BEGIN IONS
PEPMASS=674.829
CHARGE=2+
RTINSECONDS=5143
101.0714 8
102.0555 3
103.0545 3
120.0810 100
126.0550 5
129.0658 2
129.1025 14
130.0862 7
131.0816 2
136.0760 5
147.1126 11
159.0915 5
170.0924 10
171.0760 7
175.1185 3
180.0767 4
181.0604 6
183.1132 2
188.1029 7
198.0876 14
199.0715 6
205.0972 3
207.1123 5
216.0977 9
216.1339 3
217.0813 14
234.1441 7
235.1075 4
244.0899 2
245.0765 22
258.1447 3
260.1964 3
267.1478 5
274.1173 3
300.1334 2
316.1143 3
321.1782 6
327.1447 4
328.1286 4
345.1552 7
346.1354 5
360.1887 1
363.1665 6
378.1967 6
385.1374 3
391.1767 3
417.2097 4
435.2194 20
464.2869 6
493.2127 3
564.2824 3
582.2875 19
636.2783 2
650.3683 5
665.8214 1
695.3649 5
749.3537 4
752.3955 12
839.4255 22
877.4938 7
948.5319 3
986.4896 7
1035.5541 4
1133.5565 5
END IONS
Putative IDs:
* QSFFSGLFGGSSK [0.99]
PTMs: none
Protein match: Alpha-soluble NSF attachment protein (NAPA, P54920)
Protein positions: 25-37
Measured neutral mass: 1347.643 Da
Peak labels: a1 (101.0714), Imm-F (120.0810), y1-H2O (129.1025), y1-NH3 (130.0862), y1 (147.1126), a2 (188.1029), b2-H2O (198.0876), b2-NH3 (199.0715), FG internal (205.0972), SF-CO internal (207.1123), b2 (216.0977), y2-H2O (216.1339), y2 (234.1441), SF internal (235.1075), SGL internal (258.1447), y3 (321.1782), b3-H2O (345.1552), b3-NH3 (346.1354), y4-H2O (360.1887), b3 (363.1665), y4 (378.1967), y5-H2O (417.2097), y5 (435.2194), b4-NH3 (493.2127), y6-H2O (564.2824), y6 (582.2875), b6-H2O (636.2783), p-H2O(2+) (665.8214), y7 (695.3649), b7-H2O (749.3537), y8 (752.3955), y9 (839.4255), y10 (986.4896), y11 (1133.5565)

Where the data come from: Sample organism: Homo sapiens. The sample: material: primary macrophages; treatment: uninfected; time: 6 h; extract: phosphopeptide enrichment (iron affinity); method: Q Exactive positive DDA top10 HCD, 110 min gradient. Ions fragmented via HCD.